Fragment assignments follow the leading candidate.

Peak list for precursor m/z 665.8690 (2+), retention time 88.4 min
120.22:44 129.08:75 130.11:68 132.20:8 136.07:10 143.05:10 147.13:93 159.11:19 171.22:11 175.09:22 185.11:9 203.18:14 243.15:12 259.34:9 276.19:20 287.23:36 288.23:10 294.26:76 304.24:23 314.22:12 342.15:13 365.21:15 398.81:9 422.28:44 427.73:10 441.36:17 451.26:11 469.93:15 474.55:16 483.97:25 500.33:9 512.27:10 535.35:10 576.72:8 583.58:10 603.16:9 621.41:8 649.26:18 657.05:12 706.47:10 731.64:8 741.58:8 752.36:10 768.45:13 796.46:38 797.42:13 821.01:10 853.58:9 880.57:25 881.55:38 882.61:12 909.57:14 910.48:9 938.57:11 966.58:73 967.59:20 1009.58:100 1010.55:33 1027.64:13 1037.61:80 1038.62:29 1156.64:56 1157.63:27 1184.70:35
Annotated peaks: 129.08 (y1-18); 147.13 (y1); 276.19 (a2 or y2-18); 287.23 (b2-17); 294.26 (y2); 304.24 (b2); 365.21 (y3); 398.81 (b6^2); 422.28 (y4); 451.26 (b3); 483.97 (b8^2); 535.35 (y5); 621.41 (a5); 649.26 (b5); 657.05 (parent-18^2); 768.45 (a6); 796.46 (b6); 797.42 (b6 isotope); 880.57 (y8); 909.57 (b7); 910.48 (b7 isotope); 938.57 (a8); 966.58 (b8); 967.59 (b8 isotope); 1027.64 (y9); 1037.61 (b9); 1038.62 (b9 isotope); 1184.70 (b10)
Peptide: FRFPTFLGAFK
Match probability: 0.99
Mods: none; Theoretical neutral mass: 1329.7234 Da; Explained intensity: 55%; Cleavages seen: 8 of 10; Observed mass: 1329.723 Da

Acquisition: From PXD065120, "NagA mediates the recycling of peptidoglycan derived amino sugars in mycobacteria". The material is from Mycolicibacterium smegmatis. Whole-cell proteomics of Mycobacterium smegmatis wild type and a nagA deletion mutant grown in 7H9 medium to mid-exponential phase. The study asks how loss of the GlcNAc-6-P deacetylase NagA changes cell wall related protein abundance. Conditions of this sample: material: whole cells; medium: Middlebrook 7H9; time: mid-exponential phase (OD600 0.8); genotype: wild type. Enzymatic digestion was performed using trypsin. The instrument in this experiment was Orbitrap Fusion. Fragment masses are of low resolution, good to about 0.5 m/z.